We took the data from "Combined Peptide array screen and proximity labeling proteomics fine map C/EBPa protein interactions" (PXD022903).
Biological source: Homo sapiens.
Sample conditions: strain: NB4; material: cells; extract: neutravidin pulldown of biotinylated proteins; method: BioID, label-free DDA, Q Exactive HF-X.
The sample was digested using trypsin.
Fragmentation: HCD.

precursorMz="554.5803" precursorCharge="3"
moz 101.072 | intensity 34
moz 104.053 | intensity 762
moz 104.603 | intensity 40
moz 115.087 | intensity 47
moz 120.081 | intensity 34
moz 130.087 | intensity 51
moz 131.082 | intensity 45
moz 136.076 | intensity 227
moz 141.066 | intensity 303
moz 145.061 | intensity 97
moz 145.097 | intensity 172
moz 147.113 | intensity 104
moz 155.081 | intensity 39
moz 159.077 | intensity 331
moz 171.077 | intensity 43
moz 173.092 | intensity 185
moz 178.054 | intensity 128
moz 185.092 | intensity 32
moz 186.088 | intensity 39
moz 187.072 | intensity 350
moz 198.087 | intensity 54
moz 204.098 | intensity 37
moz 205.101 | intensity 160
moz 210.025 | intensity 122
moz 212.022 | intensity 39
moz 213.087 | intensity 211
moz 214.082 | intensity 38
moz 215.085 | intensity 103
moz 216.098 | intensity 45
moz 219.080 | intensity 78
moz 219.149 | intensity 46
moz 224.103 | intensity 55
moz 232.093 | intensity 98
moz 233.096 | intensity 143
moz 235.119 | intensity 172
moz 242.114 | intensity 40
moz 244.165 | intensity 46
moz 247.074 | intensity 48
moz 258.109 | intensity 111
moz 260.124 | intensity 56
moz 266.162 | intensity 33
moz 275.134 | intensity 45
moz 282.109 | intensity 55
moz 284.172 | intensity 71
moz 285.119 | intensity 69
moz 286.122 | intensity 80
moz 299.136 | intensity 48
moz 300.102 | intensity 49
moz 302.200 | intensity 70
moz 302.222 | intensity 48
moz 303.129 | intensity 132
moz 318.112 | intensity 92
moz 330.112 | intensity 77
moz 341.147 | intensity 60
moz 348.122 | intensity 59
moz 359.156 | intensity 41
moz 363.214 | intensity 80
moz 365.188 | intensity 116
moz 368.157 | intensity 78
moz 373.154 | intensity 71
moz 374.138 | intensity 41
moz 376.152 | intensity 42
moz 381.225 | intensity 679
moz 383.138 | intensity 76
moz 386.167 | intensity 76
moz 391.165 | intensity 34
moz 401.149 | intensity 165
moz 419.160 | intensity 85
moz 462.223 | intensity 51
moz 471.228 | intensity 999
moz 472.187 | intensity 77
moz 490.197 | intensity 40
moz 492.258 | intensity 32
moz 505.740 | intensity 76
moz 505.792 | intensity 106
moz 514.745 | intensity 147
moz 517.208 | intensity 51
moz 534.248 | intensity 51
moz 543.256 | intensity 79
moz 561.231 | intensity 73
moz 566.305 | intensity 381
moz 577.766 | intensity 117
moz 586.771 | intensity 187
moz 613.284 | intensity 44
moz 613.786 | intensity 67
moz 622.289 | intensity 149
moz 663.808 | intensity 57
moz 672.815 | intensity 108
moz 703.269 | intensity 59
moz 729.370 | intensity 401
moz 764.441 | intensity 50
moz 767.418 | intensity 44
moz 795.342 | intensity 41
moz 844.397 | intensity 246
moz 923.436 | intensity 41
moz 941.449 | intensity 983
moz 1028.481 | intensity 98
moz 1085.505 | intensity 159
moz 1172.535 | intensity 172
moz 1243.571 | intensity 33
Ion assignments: 147.113 [y1] | 284.172 [y2] | 381.225 [y3] | 566.305 [y5] | 729.370 [y6] | 365.188 [y6^2] | 844.397 [y7] | 941.449 [y8] | 471.228 [y8^2] | 1028.481 [y9] | 514.745 [y9^2] | 1085.505 [y10] | 543.256 [y10^2] | 1172.535 [y11] | 586.771 [y11^2] | 1243.571 [y12] | 622.289 [y12^2] | 672.815 [y13^2] | 187.072 [b2] | 318.112 [b3] | 419.160 [b4] | 490.197 [b5] | 130.087 [y1-NH3] | 266.162 [y2-H2O] | 363.214 [y3-H2O] | 492.258 [y4-NH3] | 923.436 [y8-H2O] | 462.223 [y8-H2O^2] | 505.740 [y9-H2O^2] | 534.248 [y10-H2O^2] | 577.766 [y11-H2O^2] | 613.284 [y12-H2O^2] | 663.808 [y13-H2O^2] | 300.102 [b3-H2O] | 401.149 [b4-H2O] | 472.187 [b5-H2O] | 703.269 [b8-H2O] | 159.077 [a2] | 391.165 [a4] | 145.061 [internal SG] | 145.097 [internal TA-CO] | 155.081 [internal TA-H2O] | 173.092 [internal TA] | 185.092 [internal SP] | 186.088 [internal GQ] | 198.087 [internal ASG-H2O] | 205.101 [internal MT-CO] | 213.087 [internal PD] | 214.082 [internal SGS-H2O] | 215.085 [internal MT-H2O] | 216.098 [internal ASG] | 219.080 [internal DM-CO] | 224.103 [internal GSP-H2O] | 232.093 [internal SGS] | 233.096 [internal MT] | 235.119 [internal PH] | 242.114 [internal GSP] | 247.074 [internal DM] | 260.124 [internal TAS] | 303.129 [internal ASGS] | 330.112 [internal DMT-H2O] | 348.122 [internal DMT] | 376.152 [internal PDY] | 561.231 [internal PDYGQ] | 101.072 [imm Q] | 104.053 [imm M] | 136.076 [imm Y]
Leading candidate: ADMTASGSPDYGQPHK
Confidence: very strong, 99%
Precursor mass error: +2.4 ppm | Matched intensity: 82% | Bonds covered: 13 of 15 | Protein: Friend leukemia integration 1 transcription factor (FLI1, Q01543) | Residues: 32-47